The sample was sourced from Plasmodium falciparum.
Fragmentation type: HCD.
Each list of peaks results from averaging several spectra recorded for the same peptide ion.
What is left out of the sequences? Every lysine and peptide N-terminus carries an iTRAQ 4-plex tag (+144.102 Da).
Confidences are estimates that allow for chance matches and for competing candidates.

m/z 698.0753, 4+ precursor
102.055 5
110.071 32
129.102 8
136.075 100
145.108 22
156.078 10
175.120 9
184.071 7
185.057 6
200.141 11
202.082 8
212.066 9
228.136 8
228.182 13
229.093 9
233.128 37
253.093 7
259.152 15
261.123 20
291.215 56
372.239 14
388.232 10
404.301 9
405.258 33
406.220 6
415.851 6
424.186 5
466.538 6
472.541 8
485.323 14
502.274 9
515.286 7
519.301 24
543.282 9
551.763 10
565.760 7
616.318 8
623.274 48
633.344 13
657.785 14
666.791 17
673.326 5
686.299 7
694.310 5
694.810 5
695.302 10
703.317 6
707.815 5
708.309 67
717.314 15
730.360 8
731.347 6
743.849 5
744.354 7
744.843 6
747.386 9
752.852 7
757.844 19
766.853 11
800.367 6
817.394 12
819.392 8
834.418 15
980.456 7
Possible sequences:
1) NFHEFSSHDSTVPYYSNNNNK, 0.99
Mods: only the fixed ones
Chemical formula: C117[13C]6H173N33[15N]2O40
Theoretical neutral mass: 2788.2721 Da
Stretches of unproven order: E4-F5, S6-H8, P13-Y15
Peak annotations:
102.055 5 Imm-E
110.071 32 Imm-H
129.102 8 none
136.075 100 Imm-Y
145.108 22 whole tag
156.078 10 none
175.120 9 none
184.071 7 internal SN-18
185.057 6 none
200.141 11 none
202.082 8 internal SN
212.066 9 none
228.136 8 none
228.182 13 none
229.093 9 internal NN
233.128 37 internal PY-28
253.093 7 internal HD
259.152 15 b1
261.123 20 internal PY
291.215 56 y1
372.239 14 none
388.232 10 y2-17
404.301 9 none
405.258 33 y2
406.220 6 b2
415.851 6 b9^3
424.186 5 internal PYY
466.538 6 none
472.541 8 none
485.323 14 none
502.274 9 y3-17
515.286 7 a3
519.301 24 y3
543.282 9 b3
551.763 10 none
565.760 7 b8^2
616.318 8 y4-17
623.274 48 b9^2
633.344 13 y4
657.785 14 b10-18^2
666.791 17 b10^2
673.326 5 none
686.299 7 none
694.310 5 none
694.810 5 none
695.302 10 none
703.317 6 none
707.815 5 none
708.309 67 b11-18^2
717.314 15 b11^2
730.360 8 y5-17
731.347 6 none
743.849 5 none
744.354 7 none
744.843 6 none
747.386 9 y5
752.852 7 none
757.844 19 b12-18^2
766.853 11 b12^2
800.367 6 none
817.394 12 y6-17
819.392 8 b5
834.418 15 y6
980.456 7 y7-17